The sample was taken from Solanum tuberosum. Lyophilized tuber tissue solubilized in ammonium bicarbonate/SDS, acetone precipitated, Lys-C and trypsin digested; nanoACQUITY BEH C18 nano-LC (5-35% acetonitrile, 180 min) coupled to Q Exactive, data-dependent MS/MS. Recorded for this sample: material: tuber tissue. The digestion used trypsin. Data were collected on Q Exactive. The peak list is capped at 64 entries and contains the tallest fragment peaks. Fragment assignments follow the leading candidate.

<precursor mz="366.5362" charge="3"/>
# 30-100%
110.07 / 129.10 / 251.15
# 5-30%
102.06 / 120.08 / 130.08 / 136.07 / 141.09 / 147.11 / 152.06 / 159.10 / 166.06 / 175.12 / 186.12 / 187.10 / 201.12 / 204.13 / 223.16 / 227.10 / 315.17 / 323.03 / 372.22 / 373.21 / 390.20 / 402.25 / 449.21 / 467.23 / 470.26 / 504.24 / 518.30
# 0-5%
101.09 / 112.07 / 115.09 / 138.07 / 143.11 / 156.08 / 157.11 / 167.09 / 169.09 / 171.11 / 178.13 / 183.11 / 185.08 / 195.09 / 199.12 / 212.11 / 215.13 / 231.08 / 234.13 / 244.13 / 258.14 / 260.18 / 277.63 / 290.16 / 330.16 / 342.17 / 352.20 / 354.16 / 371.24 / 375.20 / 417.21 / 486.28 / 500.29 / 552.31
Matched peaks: y1 +K 147.11 | y2 +G 204.13 | y3++ +E 167.09 | y4 +G 390.20 | y5 +K 518.30 | b2 +HL 251.15 | b3 +T 352.20 | b4 +D 467.23 | y1-H2O 129.10 | y3-H2O 315.17 | y5-H2O 500.29 | b4-H2O 449.21 | a2 223.16 | imm(H) 110.07
Rank 1: HLTDLKGEGK
Conf.: 99%
Molecular formula: C47H80N14O16; Theoretical neutral mass: 1096.5877 Da; Error: -0.8 ppm; Intensity explained: 55%; Backbone bonds with an ion: 8 of 9; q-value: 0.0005; Measured neutral mass: 1096.587 Da; Residues whose order the peaks leave open: H1-L2